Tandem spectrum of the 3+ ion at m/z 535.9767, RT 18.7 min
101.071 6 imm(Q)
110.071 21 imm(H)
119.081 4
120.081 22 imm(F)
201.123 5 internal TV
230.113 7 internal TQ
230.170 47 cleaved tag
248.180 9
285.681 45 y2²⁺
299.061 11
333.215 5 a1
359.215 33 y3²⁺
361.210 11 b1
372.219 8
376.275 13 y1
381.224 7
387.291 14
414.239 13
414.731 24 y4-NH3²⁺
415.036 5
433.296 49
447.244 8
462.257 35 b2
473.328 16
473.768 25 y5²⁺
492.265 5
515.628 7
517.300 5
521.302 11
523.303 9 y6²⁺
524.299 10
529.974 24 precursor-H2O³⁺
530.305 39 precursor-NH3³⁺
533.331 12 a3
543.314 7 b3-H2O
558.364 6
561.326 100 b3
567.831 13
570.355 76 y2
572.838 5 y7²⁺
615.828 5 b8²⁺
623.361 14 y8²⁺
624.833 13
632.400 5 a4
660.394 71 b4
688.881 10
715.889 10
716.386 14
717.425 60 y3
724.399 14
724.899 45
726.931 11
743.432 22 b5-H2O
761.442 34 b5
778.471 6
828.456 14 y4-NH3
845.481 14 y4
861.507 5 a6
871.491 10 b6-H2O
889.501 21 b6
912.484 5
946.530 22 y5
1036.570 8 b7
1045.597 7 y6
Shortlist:
1. [+229.1629]-MTVVTQFH[+57.0215]K[+229.1629] 0.90
PTMs: a TMT 6/10/11-plex tag on the N-terminus, carbamidomethylation on H8 and a TMT 6/10/11-plex tag on K9 | Intensity explained: 73% | Backbone bonds with an ion: 8 of 8 | Protein: Glucanase (CTHT_0031000, G0S477) | Location: 305-313 | Residues whose order the peaks leave open: none

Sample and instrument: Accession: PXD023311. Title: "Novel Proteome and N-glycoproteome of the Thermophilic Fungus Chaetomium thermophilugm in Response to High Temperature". This one is from Thermochaetoides thermophila. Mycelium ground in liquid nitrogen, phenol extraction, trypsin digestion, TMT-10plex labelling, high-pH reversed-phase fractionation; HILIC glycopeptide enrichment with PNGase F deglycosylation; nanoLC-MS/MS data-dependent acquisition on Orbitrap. Conditions of this sample: strain: CGMCC 3.17990; material: mycelium; medium: CCM medium; time: 3 days growth; temperature: 30, 50 and 55 °C mixed in one TMT set; fraction: 9. The proteins were cleaved with trypsin. Note that the data were acquired on Q Exactive Plus with HCD fragmentation.